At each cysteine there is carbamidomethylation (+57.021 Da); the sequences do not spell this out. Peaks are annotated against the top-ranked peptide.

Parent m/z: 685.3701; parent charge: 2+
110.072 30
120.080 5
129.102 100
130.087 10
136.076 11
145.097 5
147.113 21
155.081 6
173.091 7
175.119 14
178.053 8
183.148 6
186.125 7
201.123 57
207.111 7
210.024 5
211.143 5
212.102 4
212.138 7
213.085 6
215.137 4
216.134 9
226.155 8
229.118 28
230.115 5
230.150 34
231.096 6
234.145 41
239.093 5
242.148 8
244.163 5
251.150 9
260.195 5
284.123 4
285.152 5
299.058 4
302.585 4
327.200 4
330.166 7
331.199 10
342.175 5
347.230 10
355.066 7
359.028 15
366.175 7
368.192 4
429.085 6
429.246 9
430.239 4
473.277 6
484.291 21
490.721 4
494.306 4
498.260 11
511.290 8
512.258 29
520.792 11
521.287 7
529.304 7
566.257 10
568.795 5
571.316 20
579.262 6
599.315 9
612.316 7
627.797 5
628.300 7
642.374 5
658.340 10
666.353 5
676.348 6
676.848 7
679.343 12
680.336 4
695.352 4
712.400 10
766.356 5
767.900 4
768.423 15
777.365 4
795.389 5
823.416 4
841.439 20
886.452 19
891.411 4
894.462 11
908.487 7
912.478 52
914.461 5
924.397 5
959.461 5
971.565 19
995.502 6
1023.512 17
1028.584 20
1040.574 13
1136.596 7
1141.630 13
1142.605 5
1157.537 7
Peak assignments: 147.113: y1; 234.145: y2; 347.230: y3; 484.291: y4; 599.315: y5; 712.400: y6; 841.439: y7; 912.478: y8; 1040.574: y9; 520.792: y9^2; 1141.630: y10; 571.316: y10^2; 229.118: b2; 330.166: b3; 529.304: b5; 658.340: b6; 886.452: b8; 1023.512: b9; 512.258: b9^2; 1136.596: b10; 568.795: b10^2; 612.316: b11^2; 129.102: y1-18; 130.087: y1-17; 216.134: y2-18; 894.462: y8-18; 511.290: b5-18; 201.123: a2; 676.848: p-17^2; 212.138: TK-18 internal; 215.137: IT internal; 230.150: TK internal; 251.150: HI internal; 366.175: IDH internal; 110.072: immonium H
Proposed sequence: DITKAEIDHISK - 0.99
Precursor mass error: +0.5 ppm
Explained intensity: 60%
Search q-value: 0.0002
Source protein: Apolipophorin (GEV33_014302, A0A8J6LD42)
Species: Tenebrio molitor

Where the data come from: Species sampled: Tenebrio molitor. Sample details: material: ovary; time: 1 days post-eclosion. The peptides result from digestion with trypsin. How were the spectra acquired? On Q Exactive HF, using HCD.